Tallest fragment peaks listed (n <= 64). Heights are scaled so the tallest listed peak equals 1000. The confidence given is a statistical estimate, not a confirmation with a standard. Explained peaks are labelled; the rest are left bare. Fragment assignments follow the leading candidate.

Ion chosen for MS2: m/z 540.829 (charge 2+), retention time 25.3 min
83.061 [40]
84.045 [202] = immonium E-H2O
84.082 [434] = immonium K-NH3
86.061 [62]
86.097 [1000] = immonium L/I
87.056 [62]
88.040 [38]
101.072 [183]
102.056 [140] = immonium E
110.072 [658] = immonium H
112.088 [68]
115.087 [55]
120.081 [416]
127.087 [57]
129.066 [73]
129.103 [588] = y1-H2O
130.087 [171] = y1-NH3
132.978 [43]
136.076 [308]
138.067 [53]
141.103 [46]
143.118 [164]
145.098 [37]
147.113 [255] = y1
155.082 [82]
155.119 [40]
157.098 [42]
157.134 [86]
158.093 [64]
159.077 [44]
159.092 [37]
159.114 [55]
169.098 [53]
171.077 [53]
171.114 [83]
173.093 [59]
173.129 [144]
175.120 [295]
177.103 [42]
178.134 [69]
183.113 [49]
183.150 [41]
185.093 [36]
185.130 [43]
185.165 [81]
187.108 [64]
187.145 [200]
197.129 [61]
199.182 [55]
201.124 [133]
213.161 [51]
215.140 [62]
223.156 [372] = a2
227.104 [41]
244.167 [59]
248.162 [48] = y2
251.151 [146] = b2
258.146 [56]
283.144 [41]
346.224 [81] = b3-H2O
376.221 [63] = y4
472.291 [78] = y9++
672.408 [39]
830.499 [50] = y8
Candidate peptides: {"HILVIEGATK": "almost certain, 99%"}
Theoretical neutral mass: 1079.6339 Da
Explained intensity: 51%
Bond coverage: 5 of 9
Protein's organism: Cavia porcellus

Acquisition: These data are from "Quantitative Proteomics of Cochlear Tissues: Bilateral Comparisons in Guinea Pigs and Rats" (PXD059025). Species in the dataset: Rattus norvegicus and Cavia porcellus. The peptides result from digestion with trypsin. Acquisition details: instrument Q Exactive, fragmentation HCD.